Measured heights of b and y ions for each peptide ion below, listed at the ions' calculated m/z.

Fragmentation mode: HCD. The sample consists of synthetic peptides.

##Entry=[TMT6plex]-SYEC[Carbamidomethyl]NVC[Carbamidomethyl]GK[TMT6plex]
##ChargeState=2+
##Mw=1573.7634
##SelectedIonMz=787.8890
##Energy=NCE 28
               m/z (Th)  Relative intensity [%]                     ion
-----------------------------------------------------------------------
                317.202                      68                    b(1)
                376.276                      28                    y(1)
                433.297                      65                    y(2)
                480.266                      40                    b(2)
                593.328                     100                    y(3)
                609.308                      83                    b(3)
                692.396                      31                    y(4)
                769.339                      36                    b(4)
                806.439                      36                    y(5)
                883.382                      36                    b(5)
                966.470                      55                    y(6)
                982.450                      43                    b(6)
               1095.512                      23                    y(7)
               1142.481                      18                    b(7)
               1258.576                      23                    y(8)
END

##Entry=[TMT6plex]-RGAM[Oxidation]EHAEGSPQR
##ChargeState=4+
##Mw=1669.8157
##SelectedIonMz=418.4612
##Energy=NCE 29
               m/z (Th)  Relative intensity [%]                     ion
-----------------------------------------------------------------------
                175.119                      24                    y(1)
                200.619                      26                y(3)(2+)
                244.135                       4                y(4)(2+)
                303.178                      13                    y(2)
                309.827                      36                b(6)(3+)
                333.506                       7                b(7)(3+)
                376.520                      12                b(8)(3+)
                395.527                      16                b(9)(3+)
                395.708                      30                b(5)(2+)
                400.230                      58                    y(3)
                424.538                       5               b(10)(3+)
                464.237                      91                b(6)(2+)
                487.262                      22                    y(4)
                499.756                      21                b(7)(2+)
                544.284                     100                    y(5)
                592.788                       8                b(9)(2+)
                636.304                       6               b(10)(2+)
                673.326                      47                    y(6)
                744.363                      17                    y(7)
END

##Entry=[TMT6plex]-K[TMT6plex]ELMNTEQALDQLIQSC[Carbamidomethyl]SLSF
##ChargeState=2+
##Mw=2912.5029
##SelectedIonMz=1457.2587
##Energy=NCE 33
               m/z (Th)  Relative intensity [%]                     ion
-----------------------------------------------------------------------
                587.428                      10                    b(1)
                716.471                       8                    b(2)
                808.958                      25               b(10)(2+)
                828.356                      10                    y(7)
                829.555                       9                    b(3)
                866.471                      95               b(11)(2+)
                930.500                     100               b(12)(2+)
                960.595                      11                    b(4)
                987.043                      88               b(13)(2+)
               1043.585                      43               b(14)(2+)
               1074.638                      13                    b(5)
               1107.614                      25               b(15)(2+)
               1151.130                       9               b(16)(2+)
               1304.728                      15                    b(7)
               1374.719                       6               b(20)(2+)
               1432.787                      14                    b(8)
               1503.824                       7                    b(9)
               1616.908                       9                   b(10)
               1731.935                      11                   b(11)
END

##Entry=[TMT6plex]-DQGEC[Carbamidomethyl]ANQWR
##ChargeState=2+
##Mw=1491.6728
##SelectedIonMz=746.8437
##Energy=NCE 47
               m/z (Th)  Relative intensity [%]                     ion
-----------------------------------------------------------------------
                175.119                     100                    y(1)
                345.197                      98                    b(1)
                361.198                      20                    y(2)
                473.256                      27                    b(2)
                489.257                       7                    y(3)
                530.277                      29                    b(3)
                603.300                       4                    y(4)
                659.320                      43                    b(4)
                674.337                       6                    y(5)
                819.350                      20                    b(5)
                834.368                       7                    y(6)
                890.388                       7                    b(6)
                963.410                       2                    y(7)
               1004.430                       8                    b(7)
               1020.432                       4                    y(8)
               1132.489                       3                    b(8)
               1148.490                      10                    y(9)
END